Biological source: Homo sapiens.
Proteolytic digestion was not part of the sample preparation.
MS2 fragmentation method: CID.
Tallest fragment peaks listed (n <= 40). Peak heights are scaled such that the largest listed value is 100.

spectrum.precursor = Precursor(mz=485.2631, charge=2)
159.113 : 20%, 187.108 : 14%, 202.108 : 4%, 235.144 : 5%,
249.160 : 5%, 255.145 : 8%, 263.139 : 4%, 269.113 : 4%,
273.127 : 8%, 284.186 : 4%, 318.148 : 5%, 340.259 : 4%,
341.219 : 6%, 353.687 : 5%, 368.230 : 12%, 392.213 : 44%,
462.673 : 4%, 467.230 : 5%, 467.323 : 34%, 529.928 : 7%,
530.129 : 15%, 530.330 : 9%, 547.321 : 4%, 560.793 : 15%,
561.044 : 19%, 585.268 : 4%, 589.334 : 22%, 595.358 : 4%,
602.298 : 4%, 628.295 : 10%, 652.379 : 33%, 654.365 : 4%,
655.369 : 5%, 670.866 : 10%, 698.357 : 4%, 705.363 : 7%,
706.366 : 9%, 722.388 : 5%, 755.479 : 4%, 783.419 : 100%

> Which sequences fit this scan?
SVMGNIIHV
Match probability: 0.99

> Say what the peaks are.
159.11 → a2
187.11 → b2
255.15 → y2
318.15 → b3
341.22 → int(NII)
368.23 → y3
392.21 → y7²⁺
585.27 → b6-NH3
595.36 → y5
602.30 → b6
652.38 → y6
698.36 → b7-NH3
783.42 → y7